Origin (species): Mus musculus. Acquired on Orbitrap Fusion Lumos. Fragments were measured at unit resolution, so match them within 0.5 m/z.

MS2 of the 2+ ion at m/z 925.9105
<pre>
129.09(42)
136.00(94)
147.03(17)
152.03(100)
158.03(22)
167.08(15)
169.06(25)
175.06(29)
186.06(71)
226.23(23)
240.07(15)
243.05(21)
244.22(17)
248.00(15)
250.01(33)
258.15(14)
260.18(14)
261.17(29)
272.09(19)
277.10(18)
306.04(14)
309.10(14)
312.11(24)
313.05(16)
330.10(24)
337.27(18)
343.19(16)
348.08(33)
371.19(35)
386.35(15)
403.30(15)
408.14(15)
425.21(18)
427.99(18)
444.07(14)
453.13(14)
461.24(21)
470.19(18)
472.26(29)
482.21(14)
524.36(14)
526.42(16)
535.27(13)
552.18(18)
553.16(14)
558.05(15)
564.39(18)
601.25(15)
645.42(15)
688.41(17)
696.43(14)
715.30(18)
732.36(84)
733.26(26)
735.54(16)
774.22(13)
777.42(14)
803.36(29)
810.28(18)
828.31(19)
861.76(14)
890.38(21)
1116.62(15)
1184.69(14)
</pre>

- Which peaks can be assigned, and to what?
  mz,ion
147.03,y_1
261.17,y_2
461.24,y_4
564.39,y_5
732.36,y_7
803.36,y_8
890.38,y_9
186.06,b_2
243.05,b_3
371.19,b_4
470.19,b_5
129.09,y_1-H2O
715.30,y_7-NH3
169.06,b_2-NH3
453.13,b_5-NH3
552.18,b_6-NH3
158.03,a_2
343.19,a_4
733.26,y_7 M+1

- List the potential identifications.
  NAGQVVS(ph)PQSAPACAENK
Reliability: confident, 98%